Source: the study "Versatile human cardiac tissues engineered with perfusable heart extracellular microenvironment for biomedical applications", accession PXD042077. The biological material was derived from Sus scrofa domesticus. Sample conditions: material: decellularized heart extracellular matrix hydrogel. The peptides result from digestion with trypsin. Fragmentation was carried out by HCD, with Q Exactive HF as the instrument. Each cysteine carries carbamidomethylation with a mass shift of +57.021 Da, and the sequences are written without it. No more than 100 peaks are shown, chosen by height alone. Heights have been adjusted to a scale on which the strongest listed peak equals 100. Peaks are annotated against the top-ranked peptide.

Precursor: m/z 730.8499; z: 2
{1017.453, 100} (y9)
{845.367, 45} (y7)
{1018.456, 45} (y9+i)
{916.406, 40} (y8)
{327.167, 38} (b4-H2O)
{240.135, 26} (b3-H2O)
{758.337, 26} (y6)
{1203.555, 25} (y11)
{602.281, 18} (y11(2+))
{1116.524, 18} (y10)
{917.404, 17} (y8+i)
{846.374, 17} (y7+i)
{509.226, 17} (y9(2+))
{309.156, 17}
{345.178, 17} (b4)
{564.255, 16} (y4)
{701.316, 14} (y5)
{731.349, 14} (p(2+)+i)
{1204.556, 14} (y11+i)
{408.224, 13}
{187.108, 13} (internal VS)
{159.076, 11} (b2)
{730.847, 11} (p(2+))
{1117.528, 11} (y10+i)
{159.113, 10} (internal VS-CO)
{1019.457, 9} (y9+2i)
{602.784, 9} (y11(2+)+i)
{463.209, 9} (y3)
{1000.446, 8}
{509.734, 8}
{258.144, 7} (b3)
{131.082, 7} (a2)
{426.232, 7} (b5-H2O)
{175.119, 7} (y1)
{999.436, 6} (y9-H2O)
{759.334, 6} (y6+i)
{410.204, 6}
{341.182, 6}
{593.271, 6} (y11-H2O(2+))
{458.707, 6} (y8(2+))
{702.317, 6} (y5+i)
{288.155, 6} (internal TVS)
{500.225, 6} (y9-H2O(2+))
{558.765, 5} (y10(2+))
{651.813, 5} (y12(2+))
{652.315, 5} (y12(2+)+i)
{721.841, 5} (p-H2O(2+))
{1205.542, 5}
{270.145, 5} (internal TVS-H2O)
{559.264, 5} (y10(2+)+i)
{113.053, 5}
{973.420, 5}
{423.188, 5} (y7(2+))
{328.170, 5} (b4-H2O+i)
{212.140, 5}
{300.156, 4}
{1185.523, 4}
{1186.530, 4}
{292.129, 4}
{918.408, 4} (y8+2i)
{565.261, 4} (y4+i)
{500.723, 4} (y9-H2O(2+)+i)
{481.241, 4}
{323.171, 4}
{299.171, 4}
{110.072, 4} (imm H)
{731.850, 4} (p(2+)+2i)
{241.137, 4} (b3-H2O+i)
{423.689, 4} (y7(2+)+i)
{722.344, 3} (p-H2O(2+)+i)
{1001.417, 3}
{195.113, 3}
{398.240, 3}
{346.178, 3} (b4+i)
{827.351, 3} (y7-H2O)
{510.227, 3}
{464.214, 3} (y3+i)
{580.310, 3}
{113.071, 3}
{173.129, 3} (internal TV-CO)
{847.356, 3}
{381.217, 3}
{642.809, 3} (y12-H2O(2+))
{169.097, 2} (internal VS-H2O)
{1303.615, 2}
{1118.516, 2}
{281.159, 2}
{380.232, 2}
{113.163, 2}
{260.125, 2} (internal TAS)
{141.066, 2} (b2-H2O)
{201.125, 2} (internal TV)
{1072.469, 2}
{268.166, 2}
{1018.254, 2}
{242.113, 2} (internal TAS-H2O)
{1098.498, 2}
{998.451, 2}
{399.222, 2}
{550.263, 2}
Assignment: GTVSVTASGHTCQR - very high
Molecular formula: C57H97N21O22S | Mass error: +1.0 ppm | Intensity explained: 83% | Backbone bonds with an ion: 11 of 13